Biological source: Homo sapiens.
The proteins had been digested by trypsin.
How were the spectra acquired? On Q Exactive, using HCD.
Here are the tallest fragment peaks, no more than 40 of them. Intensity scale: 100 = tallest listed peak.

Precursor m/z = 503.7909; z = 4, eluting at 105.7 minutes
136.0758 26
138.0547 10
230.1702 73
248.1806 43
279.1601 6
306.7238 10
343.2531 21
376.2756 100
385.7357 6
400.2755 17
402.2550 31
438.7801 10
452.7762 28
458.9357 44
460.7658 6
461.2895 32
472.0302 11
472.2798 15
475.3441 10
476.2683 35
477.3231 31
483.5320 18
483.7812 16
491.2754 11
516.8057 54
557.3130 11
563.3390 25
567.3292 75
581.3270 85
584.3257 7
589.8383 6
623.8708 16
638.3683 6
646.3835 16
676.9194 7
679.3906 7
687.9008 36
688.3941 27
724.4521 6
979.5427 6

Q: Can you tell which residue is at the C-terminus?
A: K = lysine.

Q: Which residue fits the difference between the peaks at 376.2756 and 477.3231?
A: The separation is 101.0475, consistent with threonine (T) at residue mass 101.0477.

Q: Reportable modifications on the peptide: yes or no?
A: Reportable modification: yes; a TMT 6/10/11-plex tag on the N-terminus, oxidation on M9 and a TMT 6/10/11-plex tag on K12.

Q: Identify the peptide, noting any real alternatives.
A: [TMT6plex]-LLREYQELM[Oxidation]NTK[TMT6plex] (strong, 90%)

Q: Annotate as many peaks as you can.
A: 376.2756 y1+ | 581.3270 b7++ | 230.1702 cleaved tag | 516.8057 b6++ | 477.3231 y2+ | 452.7762 b5++ | 136.0758 imm(Y) | 343.2531 b1+ | 306.7238 b3++ | 724.4521 b4-NH3+

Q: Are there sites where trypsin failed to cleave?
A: Uncut after R3; total 1.

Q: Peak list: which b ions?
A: b1, b3, b5, b6 and b7.

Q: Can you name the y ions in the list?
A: y1 and y2.